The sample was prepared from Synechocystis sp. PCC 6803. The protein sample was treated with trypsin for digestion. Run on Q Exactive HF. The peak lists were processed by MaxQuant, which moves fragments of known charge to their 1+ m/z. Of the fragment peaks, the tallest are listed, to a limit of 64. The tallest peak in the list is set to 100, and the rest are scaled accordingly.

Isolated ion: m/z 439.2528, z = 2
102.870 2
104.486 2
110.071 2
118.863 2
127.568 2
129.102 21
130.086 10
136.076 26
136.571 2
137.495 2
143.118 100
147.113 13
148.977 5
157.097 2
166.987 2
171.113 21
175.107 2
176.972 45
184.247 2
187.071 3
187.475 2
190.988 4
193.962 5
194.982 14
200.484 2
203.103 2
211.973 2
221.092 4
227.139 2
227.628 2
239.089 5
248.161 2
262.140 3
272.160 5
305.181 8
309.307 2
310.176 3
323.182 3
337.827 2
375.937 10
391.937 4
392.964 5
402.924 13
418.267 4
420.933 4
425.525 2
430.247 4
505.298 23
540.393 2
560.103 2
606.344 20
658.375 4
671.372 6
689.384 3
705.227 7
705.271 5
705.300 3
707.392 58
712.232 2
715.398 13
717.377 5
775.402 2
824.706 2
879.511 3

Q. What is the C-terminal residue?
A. The residue is lysine (K).

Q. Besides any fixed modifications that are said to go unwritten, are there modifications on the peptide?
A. No, there is none to report.

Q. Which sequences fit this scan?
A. GLTTSLGTK (0.99)

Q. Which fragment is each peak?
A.
  147.113 y1
  248.161 y2
  305.181 y3
  418.267 y4
  505.298 y5
  606.344 y6
  707.392 y7
  171.113 b2
  272.160 b3
  129.102 y1-H2O
  130.086 y1-NH3
  689.384 y7-H2O
  143.118 a2
  430.247 precursor-H2O^2+
  175.107 int TT-CO
  203.103 int TT

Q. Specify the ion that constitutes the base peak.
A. The signal at m/z 143.118 is annotated a2: the first 2 residues (GL), charge 1+, minus CO.